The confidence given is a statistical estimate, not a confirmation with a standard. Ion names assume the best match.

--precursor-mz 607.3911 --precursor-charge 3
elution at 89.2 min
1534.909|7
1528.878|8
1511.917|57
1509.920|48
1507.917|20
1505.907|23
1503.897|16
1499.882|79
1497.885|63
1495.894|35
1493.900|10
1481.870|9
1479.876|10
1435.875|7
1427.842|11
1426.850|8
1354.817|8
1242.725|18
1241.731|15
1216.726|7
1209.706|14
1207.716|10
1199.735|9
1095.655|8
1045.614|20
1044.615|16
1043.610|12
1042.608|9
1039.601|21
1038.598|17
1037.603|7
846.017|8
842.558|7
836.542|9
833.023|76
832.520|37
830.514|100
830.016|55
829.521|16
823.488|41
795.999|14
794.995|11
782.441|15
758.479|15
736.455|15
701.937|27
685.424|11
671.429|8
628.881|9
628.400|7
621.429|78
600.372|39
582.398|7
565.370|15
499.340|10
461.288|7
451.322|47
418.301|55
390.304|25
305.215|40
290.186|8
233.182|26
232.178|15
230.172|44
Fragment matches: {"305.215": "whole tag", "390.304": "a1", "418.301": "b1", "451.322": "y1", "499.340": "b3^2", "565.370": "b2", "600.372": "b5^2", "621.429": "y3", "628.400": "y6^2", "628.881": "b6^2", "685.424": "b7^2", "701.937": "y7^2", "736.455": "y4", "782.441": "internal FK(+304.21)SD", "823.488": "y5", "1199.735": "b5"}
Interpretation: (+304.21)-IFK(+304.21)SDGLK(+304.21)
Est. probability: 99%
Could also be: n/a
Precursor error: +6.9 ppm | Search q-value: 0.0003 | Protein match: ADP/ATP translocase 1 (Slc25a4, P48962)

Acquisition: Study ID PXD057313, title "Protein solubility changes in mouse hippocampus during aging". Sample: Mus musculus. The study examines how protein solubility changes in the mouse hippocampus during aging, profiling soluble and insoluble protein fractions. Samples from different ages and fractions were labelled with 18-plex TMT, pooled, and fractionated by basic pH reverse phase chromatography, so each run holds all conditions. Sample details: run type: fraction series; material: hippocampus; fraction: 27. Peptides were produced with trypsin as the protease. Instrument: Orbitrap Exploris 480; fragmentation: HCD.